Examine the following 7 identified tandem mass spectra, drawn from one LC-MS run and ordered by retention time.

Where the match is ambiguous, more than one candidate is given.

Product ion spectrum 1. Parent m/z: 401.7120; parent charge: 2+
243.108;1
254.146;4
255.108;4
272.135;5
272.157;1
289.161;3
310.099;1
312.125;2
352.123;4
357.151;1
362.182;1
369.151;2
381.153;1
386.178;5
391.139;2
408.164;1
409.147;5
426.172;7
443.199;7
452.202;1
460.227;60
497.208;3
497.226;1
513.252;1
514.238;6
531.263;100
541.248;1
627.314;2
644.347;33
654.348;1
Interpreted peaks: y2 +NR 289.161; y4 +GN 460.227; y5 +A 531.263; y6 +L 644.347; b3 +GTL 272.157; y2-NH3 272.135; y3-NH3 386.178; y4-NH3 443.199; y5-NH3 514.238; y6-NH3 627.314; b3-H2O 254.146; AGN internal 243.108; AGNN internal 357.151
Putative peptide: GTLAGNNR (secure)

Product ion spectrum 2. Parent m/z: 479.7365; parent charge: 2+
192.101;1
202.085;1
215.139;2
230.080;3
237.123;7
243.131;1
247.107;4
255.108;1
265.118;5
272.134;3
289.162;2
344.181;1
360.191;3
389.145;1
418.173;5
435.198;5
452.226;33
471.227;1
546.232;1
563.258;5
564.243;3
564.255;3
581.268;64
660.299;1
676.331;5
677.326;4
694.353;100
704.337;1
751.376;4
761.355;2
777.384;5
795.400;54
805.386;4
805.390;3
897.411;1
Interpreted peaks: y2 +NR 289.162; y3 +Y 452.226; y4 +E 581.268; y5 +L 694.353; y6 +T 795.400; b2 +YT 265.118; y2-NH3 272.134; y3-NH3 435.198; y4-H2O 563.258; y4-NH3 564.243; y5-NH3 677.326; y6-H2O 777.384; b2-H2O 247.107; b3-H2O 360.191; a2 237.123; parent-NH3^2 471.227; TL internal 215.139; TLE internal 344.181
Putative peptide: YTLEYNR (secure)

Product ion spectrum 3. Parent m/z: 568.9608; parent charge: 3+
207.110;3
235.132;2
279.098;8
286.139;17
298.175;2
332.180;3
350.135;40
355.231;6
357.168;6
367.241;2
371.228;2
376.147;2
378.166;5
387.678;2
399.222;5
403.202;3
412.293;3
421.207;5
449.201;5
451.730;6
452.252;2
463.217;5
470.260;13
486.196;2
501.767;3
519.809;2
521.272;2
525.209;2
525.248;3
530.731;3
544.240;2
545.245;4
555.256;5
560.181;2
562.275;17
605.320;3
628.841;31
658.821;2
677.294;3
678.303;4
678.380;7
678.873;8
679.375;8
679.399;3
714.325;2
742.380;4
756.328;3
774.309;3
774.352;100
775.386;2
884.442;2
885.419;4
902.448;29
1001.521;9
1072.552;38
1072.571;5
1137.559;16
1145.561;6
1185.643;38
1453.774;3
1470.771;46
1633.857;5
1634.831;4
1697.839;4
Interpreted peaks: y4 562.275; y5 +D 677.294; y6 +P 774.352; y6^2 387.678; y7 +K 902.448; y7^2 451.730; y8 +V 1001.521; y9 +A 1072.552; y10 +L 1185.643; y11^2 +A 628.841; y12^2 +V 678.380; y13 +D 1470.771; y14 +Y 1633.857; b3 +AYD 350.135; b4 +V 449.201; y4-NH3 545.245; y6-H2O 756.328; y7-H2O 884.442; y7-NH3 885.419; a2 207.110; a4 421.207; YD internal 279.098; DVA internal 286.139; VALA internal 355.231; YDV internal 378.166; DVAL internal 399.222; LAVK internal 412.293; PDWS internal 486.196
Putative peptide: AYDVALAVKPDWSNR (secure)

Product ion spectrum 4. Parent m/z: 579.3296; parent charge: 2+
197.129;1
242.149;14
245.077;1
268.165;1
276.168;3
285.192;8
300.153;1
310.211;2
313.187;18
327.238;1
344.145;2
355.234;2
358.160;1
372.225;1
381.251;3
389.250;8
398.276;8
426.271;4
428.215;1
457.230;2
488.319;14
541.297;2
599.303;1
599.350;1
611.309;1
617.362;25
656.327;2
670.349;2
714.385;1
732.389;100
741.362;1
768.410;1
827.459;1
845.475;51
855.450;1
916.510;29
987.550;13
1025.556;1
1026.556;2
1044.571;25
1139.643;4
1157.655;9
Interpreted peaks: y2 +TR 276.168; y3 +L 389.250; y4 +V 488.319; y5 +E 617.362; y6 +D 732.389; y7 +I 845.475; y8 +A 916.510; y9 +A 987.550; y10 +G 1044.571; b3 +LGA 242.149; b4 +A 313.187; b5 +I 426.271; b6 +D 541.297; y3-NH3 372.225; y5-H2O 599.350; y6-H2O 714.385; y7-H2O 827.459; y10-H2O 1026.556; a4 285.192; a5 398.276; parent 1157.655; DE internal 245.077; AID internal 300.153; DEV internal 344.145; IDE internal 358.160; IDEV internal 457.230
Putative peptide: LGAAIDEVLTR (secure)

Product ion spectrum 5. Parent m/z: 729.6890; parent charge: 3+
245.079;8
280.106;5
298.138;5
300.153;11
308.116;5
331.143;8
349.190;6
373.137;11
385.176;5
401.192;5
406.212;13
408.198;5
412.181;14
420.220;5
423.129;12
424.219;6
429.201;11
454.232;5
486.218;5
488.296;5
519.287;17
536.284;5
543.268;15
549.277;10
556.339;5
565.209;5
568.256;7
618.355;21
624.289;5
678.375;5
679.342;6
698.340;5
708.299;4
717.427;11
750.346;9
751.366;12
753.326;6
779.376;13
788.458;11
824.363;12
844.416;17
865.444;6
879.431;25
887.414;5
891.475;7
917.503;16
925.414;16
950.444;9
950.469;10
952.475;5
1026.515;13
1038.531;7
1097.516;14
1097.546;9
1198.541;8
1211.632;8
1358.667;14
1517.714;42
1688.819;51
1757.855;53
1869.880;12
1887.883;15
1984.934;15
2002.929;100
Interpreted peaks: y3 +AMK 349.190; y4 +G 406.212; y5 +H 543.268; y7 +AH 751.366; y8 +Q 879.431; y9 +A 950.469; y10 +F 1097.516; y10^2 549.277; y12^2 +FL 679.342; y13 +C[+57.0215] 1517.714; y15^2 +GI 844.416; y17 +EA 1887.883; y18 +D 2002.929; b3 +ALD 300.153; b4 +E 429.201; y17-H2O 1869.880; y18-H2O 1984.934; DE internal 245.079; GIC[+57.0215] internal 331.143; DEAG internal 373.137; AQAH internal 408.198; C[+57.0215]FLF internal 568.256
Putative peptide: ALDEAGIC[+57.0215]FLFAQAHHGAMK (secure)

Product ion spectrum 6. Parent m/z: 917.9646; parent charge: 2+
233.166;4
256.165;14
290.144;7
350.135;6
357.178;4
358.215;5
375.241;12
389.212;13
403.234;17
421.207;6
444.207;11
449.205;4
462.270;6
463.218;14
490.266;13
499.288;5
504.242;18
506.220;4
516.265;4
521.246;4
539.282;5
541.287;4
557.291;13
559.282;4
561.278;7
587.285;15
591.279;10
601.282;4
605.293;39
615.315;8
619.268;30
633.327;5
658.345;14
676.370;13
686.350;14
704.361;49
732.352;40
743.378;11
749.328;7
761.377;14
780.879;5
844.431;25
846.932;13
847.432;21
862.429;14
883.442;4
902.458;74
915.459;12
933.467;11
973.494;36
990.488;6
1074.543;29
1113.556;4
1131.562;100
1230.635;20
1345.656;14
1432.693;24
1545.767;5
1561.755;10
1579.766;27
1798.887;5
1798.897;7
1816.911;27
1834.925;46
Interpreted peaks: y2 +DR 290.144; y3 +V 389.212; y4 +D 504.242; y5 +D 619.268; y6 +L 732.352; y8 +GL 902.458; y9 +A 973.494; y10 +T 1074.543; y11 +G 1131.562; y12 +V 1230.635; y13 +D 1345.656; y14 +S 1432.693; y15 +F 1579.766; y16^2 +L 846.932; b3 +AAL 256.165; b4 +F 403.234; b5 +S 490.266; b6 +D 605.293; b7 +V 704.361; b8 +G 761.377; b9 +T 862.429; b10 +A 933.467; b11 +G 990.488; b16 1545.767; y11-H2O 1113.556; y15-H2O 1561.755; b6-H2O 587.285; b7-H2O 686.350; b8-H2O 743.378; b10-H2O 915.459; a4 375.241; a5 462.270; a7 676.370; parent 1834.925; FSD internal 350.135; FSDV internal 449.205; LFSD internal 463.218; y16^2 M+1 847.432
Putative peptide: AALFSDVGTAGLLDDVDR (secure)

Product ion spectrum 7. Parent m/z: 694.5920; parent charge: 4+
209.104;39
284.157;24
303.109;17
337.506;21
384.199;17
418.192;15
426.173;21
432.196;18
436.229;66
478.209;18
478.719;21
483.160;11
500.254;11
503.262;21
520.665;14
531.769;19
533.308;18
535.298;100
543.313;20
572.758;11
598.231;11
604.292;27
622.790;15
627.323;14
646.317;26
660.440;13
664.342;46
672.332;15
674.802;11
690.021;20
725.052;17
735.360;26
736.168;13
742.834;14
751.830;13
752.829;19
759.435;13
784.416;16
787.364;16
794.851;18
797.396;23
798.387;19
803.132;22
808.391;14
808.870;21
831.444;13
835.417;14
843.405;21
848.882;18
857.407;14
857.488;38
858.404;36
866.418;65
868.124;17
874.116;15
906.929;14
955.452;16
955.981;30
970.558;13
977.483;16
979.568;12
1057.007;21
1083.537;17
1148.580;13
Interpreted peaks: y3 +FNR 436.229; y4 +V 535.298; y5 +E 664.342; y7 +AM 866.418; y9^2 +PV 531.769; y21^3 797.396; b17^2 857.407; b18^3 +P 604.292; b19^2 +V 955.452
Putative peptide: EAGAGHDGTWVAHPDLVPVAMEVFNR (probable)

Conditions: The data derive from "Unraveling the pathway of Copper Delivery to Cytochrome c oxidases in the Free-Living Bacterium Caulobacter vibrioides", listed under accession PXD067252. Sample: Caulobacter vibrioides NA1000. Recorded for this sample: strain: NA1000; material: whole cells. Enzyme: trypsin. Measurements were performed with timsTOF Pro as the instrument.